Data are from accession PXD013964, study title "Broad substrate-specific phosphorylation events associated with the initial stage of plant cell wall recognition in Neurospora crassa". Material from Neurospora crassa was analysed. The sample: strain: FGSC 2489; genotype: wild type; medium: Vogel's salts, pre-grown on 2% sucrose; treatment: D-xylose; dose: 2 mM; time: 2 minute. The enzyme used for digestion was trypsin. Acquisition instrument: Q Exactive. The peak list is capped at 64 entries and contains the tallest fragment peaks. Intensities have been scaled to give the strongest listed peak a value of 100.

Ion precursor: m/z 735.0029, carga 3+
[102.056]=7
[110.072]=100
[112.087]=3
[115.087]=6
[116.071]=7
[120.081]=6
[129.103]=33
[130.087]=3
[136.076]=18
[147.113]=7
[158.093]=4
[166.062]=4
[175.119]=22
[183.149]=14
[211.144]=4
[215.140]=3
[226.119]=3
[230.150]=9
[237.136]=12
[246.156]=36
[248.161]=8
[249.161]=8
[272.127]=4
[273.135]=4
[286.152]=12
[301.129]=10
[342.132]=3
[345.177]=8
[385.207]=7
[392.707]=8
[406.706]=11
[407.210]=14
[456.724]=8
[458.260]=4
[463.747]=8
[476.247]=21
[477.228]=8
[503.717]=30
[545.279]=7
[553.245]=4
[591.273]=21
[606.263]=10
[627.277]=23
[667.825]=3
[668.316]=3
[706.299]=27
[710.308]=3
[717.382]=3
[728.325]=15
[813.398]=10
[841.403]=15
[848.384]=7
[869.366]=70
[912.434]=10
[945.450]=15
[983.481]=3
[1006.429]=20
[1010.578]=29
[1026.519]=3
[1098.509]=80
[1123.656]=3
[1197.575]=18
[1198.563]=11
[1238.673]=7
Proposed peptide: (ac)-SRPEDTLAADVHYDDTEAR
Match probability: 99%
Also possible: none
PTMs: acetylation on the N-terminus | Formula: C91H139N27O37 | Calculated mass: 2201.9825 Da | Matched intensity: 67% | From protein: Methyltransferase (NCU00777, Q7SFV3) | Location: 2-20 | Protein's organism: Neurospora crassa | Neutral mass: 2201.987 Da
Marked peaks:
102.056 → a1
110.072 → imm(H)
112.087 → imm(R-NH3)
136.076 → imm(Y)
158.093 → y1-NH3
175.119 → y1
215.140 → internal-TL
237.136 → internal-VH
246.156 → y2
273.135 → internal-HY-CO
286.152 → b2
301.129 → internal-HY
342.132 → internal-PED
456.724 → b8++
476.247 → y4
503.717 → y8++
553.245 → y9++
591.273 → y5
627.277 → b5
667.825 → b12++
706.299 → y6
710.308 → b6-H2O
728.325 → b6
841.403 → b7
869.366 → y7
912.434 → b8
983.481 → b9
1006.429 → y8
1098.509 → b10
1197.575 → b11